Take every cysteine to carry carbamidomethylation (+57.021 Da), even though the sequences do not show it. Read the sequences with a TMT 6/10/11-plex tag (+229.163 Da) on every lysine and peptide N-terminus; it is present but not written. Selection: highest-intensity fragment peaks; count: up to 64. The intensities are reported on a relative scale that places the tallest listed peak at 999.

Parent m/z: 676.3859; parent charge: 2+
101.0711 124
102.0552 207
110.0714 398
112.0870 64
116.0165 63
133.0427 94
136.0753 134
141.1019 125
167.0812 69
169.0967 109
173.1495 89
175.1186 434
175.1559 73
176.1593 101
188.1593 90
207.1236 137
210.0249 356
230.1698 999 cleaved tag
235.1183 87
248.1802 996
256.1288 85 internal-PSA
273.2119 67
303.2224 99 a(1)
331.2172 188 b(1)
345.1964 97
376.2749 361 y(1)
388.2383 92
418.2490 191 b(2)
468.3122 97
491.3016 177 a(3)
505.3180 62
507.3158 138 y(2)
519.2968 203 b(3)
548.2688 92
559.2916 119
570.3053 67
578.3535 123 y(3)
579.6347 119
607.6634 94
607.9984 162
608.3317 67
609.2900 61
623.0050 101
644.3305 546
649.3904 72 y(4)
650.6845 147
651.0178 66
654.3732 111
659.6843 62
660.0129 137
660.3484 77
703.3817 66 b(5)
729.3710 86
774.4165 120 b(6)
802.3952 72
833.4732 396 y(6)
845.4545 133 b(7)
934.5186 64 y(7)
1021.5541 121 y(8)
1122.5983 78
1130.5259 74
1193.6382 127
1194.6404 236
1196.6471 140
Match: TSTPSAAMK
Estimated confidence: near certain, 99%
Modifications: only the fixed ones
Elemental formula: C52[13C]8H104N12[15N]2O18S
Mass error: -0.8 ppm
Share of listed intensity explained: 34%
Backbone bonds with an ion: 7 of 8
Precursor neutral mass: 1350.757 Da
Stretches of unproven order: P4-S5

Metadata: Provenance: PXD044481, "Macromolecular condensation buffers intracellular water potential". Source organism: Mus musculus. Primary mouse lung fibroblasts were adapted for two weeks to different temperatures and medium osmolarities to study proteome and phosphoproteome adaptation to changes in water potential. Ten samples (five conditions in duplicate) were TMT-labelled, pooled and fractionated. Sample details: material: primary lung fibroblasts; tmt channels: control, hypoosmotic, hyperosmotic, low temperature, high temperature (duplicates) mixed in one run. enzyme=trypsin. MS/MS on Q Exactive, fragmentation by HCD.